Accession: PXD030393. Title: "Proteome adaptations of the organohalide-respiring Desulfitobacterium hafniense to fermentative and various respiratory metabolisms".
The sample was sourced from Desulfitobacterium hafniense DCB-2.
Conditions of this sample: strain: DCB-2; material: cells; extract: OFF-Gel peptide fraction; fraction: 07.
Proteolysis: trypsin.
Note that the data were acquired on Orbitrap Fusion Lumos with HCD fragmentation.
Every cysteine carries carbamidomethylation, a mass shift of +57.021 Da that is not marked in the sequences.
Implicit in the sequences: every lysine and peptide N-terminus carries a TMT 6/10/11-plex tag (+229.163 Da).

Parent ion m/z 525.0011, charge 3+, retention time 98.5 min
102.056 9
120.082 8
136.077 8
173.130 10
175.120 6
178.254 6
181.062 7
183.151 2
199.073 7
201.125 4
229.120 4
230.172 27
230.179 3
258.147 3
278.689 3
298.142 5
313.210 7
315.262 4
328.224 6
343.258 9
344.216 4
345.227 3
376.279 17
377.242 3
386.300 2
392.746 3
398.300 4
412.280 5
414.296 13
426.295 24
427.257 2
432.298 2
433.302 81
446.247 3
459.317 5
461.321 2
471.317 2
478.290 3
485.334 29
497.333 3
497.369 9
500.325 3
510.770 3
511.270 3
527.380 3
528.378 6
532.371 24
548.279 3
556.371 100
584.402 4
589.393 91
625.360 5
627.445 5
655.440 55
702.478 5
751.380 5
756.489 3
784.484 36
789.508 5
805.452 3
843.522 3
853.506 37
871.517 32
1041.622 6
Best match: LAAAVESIGVGK
Match probability: 99%
Molecular formula: C65[13C]8H127N15[15N]2O20; Monoisotopic mass: 1571.9652 Da; Precursor error: +10.3 ppm; Share of listed intensity explained: 78%; Bond coverage: 11 of 11; Protein: Adenylosuccinate lyase (Dhaf_4928, B8G0I6); Position in protein: 169-180; Observed mass: 1571.981 Da; Order taken from the database: none
Fragment annotation:
b(4)	556.371
y(4)	589.393
y(2)	433.302
b(5)	655.440
b(7)-H2O	853.506
b(6)	784.484
b(7)	871.517
b(3)	485.334
cleaved tag	230.172
y(3)	532.371
y(1)	376.279
b(2)	414.296
int. SI-CO	173.130
b(1)	343.258
immonium E	102.056
a(4)	528.378
b(9)	1041.622
y(5)	702.478
y(6)	789.508
a(5)	627.445
int. VE	229.120
a(1)	315.262
int. SI	201.125
a(7)	843.522
int. SIG	258.147
a(6)	756.489
a(2)	386.300